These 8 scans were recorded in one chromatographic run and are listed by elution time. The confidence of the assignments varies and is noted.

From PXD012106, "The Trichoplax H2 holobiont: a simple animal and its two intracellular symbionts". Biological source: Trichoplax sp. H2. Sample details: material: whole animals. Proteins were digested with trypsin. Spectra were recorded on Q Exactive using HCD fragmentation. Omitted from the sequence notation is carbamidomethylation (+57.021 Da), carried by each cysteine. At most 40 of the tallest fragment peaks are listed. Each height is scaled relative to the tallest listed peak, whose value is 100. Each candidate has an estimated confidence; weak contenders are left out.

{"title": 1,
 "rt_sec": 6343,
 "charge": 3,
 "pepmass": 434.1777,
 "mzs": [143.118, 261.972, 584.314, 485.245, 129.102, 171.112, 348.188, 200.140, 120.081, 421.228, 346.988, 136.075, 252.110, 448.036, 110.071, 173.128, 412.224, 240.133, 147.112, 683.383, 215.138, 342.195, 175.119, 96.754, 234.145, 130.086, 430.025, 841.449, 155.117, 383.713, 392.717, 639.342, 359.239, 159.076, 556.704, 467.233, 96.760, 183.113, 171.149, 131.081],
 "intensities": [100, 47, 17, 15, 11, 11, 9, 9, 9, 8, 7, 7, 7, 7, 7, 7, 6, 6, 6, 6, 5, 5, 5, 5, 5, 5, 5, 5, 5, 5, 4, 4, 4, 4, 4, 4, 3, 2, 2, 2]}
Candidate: unidentified
Neutral mass: 1299.511 Da

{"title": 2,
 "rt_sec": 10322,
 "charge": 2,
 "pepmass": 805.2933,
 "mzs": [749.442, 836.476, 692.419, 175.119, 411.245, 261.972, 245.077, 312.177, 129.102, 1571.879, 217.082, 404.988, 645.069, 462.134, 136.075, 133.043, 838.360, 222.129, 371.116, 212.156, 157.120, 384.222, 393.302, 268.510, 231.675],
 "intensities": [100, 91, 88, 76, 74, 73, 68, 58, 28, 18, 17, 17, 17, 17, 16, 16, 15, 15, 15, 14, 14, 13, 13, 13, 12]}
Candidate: no reliable match
Neutral mass: 1608.572 Da

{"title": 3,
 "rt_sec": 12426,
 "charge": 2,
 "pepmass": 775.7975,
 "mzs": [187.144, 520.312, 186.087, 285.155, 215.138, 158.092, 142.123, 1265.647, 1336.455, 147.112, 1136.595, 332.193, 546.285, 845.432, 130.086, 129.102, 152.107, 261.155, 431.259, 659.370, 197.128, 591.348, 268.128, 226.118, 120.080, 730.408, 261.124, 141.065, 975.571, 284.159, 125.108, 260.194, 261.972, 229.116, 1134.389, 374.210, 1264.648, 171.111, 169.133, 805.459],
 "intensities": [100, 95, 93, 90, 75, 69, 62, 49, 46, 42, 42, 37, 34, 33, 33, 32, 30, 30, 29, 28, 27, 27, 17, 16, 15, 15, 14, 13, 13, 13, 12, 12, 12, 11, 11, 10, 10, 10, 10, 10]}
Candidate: none found
Neutral mass: 1549.580 Da

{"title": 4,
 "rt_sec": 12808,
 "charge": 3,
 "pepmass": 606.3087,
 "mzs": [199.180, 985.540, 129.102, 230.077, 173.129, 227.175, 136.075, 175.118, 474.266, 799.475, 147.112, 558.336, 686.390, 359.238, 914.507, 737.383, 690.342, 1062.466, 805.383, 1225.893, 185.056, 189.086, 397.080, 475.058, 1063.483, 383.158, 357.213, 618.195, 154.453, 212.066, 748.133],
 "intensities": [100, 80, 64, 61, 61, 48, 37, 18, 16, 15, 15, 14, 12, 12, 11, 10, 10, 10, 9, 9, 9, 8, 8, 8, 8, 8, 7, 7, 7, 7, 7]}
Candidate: unassigned
Neutral mass: 1815.904 Da

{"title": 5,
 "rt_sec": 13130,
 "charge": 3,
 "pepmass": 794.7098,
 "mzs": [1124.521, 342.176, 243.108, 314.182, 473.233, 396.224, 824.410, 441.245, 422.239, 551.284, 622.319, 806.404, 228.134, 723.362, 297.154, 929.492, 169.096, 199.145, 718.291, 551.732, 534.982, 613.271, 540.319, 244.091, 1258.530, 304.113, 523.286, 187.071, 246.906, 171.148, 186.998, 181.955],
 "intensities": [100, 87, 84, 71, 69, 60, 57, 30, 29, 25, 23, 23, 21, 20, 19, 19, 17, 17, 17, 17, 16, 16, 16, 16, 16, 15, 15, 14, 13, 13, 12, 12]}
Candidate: unassigned
Neutral mass: 2381.108 Da

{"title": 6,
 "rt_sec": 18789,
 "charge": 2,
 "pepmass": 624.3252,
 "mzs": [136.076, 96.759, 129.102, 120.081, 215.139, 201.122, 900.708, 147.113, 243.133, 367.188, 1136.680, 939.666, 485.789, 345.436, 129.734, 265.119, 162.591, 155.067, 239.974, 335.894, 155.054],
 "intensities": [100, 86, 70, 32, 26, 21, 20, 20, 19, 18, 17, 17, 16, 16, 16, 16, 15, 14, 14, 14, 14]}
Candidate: no reliable match
Neutral mass: 1246.636 Da

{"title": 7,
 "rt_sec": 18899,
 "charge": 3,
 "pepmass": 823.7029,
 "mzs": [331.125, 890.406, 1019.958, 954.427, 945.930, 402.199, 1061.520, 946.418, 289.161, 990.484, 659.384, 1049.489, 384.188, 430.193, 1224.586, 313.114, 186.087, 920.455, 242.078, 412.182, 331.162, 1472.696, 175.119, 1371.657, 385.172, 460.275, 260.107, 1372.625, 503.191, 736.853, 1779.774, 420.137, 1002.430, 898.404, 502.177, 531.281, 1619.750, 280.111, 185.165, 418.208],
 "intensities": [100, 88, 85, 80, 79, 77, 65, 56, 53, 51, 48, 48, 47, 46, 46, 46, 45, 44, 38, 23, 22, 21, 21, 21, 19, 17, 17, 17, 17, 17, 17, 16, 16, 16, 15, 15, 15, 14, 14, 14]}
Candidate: unassigned
Neutral mass: 2468.087 Da

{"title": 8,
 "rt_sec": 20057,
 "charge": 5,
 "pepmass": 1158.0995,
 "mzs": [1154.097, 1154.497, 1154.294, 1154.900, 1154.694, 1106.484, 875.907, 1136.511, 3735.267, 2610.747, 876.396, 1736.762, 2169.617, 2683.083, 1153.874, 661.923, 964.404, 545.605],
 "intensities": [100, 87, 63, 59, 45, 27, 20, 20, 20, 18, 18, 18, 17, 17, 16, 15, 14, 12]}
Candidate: no reliable match
Neutral mass: 5785.461 Da